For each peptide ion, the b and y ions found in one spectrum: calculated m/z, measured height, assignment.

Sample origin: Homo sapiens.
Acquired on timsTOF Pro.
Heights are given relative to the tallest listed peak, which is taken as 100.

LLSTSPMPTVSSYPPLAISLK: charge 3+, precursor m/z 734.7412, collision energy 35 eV
[838.540, 100] = y8
[419.773, 64] = y8++
[730.380, 59] = b7
[741.487, 51] = y7
[850.968, 50] = y16++
[1045.066, 32] = y20++
[1027.549, 32] = b10
[1175.667, 32] = y11
[736.922, 31] = y14++
[928.481, 29] = b9
[1201.613, 24] = b12
[502.287, 23] = b5
[1088.635, 22] = y10
[1603.876, 18] = y15
[460.313, 10] = y4

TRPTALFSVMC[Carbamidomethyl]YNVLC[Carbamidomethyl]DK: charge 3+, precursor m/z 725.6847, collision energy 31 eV
[320.692, 100] = b6++
[262.140, 64] = y2
[601.754, 61] = y9++
[394.227, 58] = b7++
[552.797, 53] = b10++
[787.446, 52] = b7
[422.170, 49] = y3
[640.378, 48] = b6
[527.294, 46] = b5
[874.478, 44] = b8
[911.429, 38] = y7
[1071.460, 37] = y8
[820.900, 35] = b14++
[632.812, 33] = b11++
[456.257, 30] = b4
[973.547, 25] = b9
[748.366, 24] = y6
[634.323, 21] = y5
[535.254, 20] = y4
[771.366, 20] = b13++
[1104.587, 11] = b10

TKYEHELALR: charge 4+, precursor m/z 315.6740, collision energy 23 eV
[359.240, 100] = y3
[288.203, 81] = y2
[601.367, 80] = y5
[472.324, 77] = y4
[230.150, 75] = b2
[393.213, 52] = b3
[659.315, 41] = b5
[522.256, 32] = b4

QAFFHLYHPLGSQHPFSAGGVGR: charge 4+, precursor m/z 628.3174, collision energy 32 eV
[733.879, 100] = y15++
[847.442, 93] = y9
[685.352, 84] = y14++
[603.321, 81] = y7
[883.940, 54] = y17++
[424.225, 47] = y9++
[832.410, 42] = b14++
[331.209, 40] = y3
[628.810, 38] = y13++
[347.171, 33] = b3
[1112.560, 33] = y11
[445.252, 32] = y5
[940.482, 32] = y18++
[494.240, 26] = b4
[744.383, 23] = b6
[516.289, 21] = y6
[750.389, 17] = y8
[1009.011, 5] = y19++

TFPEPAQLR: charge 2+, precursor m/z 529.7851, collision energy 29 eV
[584.352, 100] = y5
[416.262, 82] = y3
[810.447, 54] = y7
[713.394, 51] = y6
[643.309, 41] = b6

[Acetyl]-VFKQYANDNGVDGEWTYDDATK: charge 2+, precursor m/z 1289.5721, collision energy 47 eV
[434.225, 100] = y4
[545.308, 73] = b4
[417.250, 69] = b3
[1278.611, 54] = b11
[1185.506, 39] = y10
[779.409, 38] = b6
[813.362, 38] = y7
[893.452, 34] = b7
[999.442, 32] = y8
[1008.479, 31] = b8
[712.315, 27] = y6
[708.372, 27] = b5
[248.160, 24] = y2
[1122.521, 18] = b9
[549.251, 16] = y5
[1393.638, 15] = b12
[1579.702, 11] = b14

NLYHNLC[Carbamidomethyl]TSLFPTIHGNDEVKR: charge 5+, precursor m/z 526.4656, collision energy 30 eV
[633.333, 100] = y11++
[402.282, 72] = y3
[817.416, 57] = y7
[534.283, 55] = y9++
[646.352, 55] = y5
[1067.559, 45] = y9
[477.741, 44] = y8++
[531.325, 36] = y4
[528.257, 34] = b4
[584.807, 30] = y10++
[706.868, 28] = y12++
[760.395, 25] = y6
[755.383, 21] = b6
[781.377, 20] = b13++
[954.475, 19] = y8
[642.299, 17] = b5
[937.465, 10] = y16++

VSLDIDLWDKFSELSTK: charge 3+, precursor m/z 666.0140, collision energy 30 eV
[948.983, 100] = y16++
[593.311, 58] = b10++
[791.412, 48] = y13++
[905.467, 46] = y15++
[448.277, 39] = y4
[577.319, 38] = y5
[734.870, 37] = y12++
[664.351, 35] = y6
[848.925, 35] = y14++
[677.356, 33] = y11++
[335.193, 29] = y3
[415.219, 25] = b4
[248.160, 22] = y2
[939.515, 22] = y8
[811.420, 18] = y7
[1054.542, 17] = y9

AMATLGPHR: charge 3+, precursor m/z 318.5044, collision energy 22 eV
[312.178, 100] = y2
[409.231, 94] = y3
[390.197, 78] = b8++
[751.421, 71] = y7
[466.252, 56] = y4
[579.336, 54] = y5
[680.384, 35] = y6

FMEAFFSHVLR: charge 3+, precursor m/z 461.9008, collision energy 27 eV
[453.253, 100] = y7++
[905.499, 100] = y7
[479.196, 91] = b4
[306.185, 75] = y5++
[488.772, 69] = y8++
[758.431, 66] = y6
[976.536, 58] = y8
[288.203, 52] = y2
[611.362, 52] = y5
[387.271, 46] = y3
[524.330, 25] = y4
[1105.579, 20] = y9

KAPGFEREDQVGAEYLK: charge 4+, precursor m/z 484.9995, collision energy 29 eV
[680.361, 100] = y6
[623.340, 94] = y5
[576.283, 89] = y10++
[515.751, 86] = b9++
[423.260, 80] = y3
[579.781, 68] = b10++
[1030.495, 58] = b9
[630.325, 51] = b6
[354.214, 46] = b4
[251.145, 43] = b5++
[779.430, 38] = y7
[552.303, 34] = y4
[260.197, 31] = y2

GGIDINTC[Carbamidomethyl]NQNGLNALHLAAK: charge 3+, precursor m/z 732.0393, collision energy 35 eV
[289.187, 100] = y3
[419.251, 88] = y8++
[539.330, 81] = y5
[869.936, 81] = y16++
[682.376, 79] = y13++
[762.391, 74] = y14++
[926.478, 71] = y17++
[1121.643, 70] = y11
[625.354, 69] = y12++
[343.161, 68] = b4
[402.271, 66] = y4
[456.245, 65] = b5
[652.414, 60] = y6
[812.915, 57] = y15++
[1249.701, 51] = y12
[723.451, 50] = y7
[983.992, 48] = y18++
[1244.532, 44] = b12
[671.336, 43] = b7
[837.494, 43] = y8
[950.578, 43] = y9
[1073.468, 20] = b10
[1007.600, 9] = y10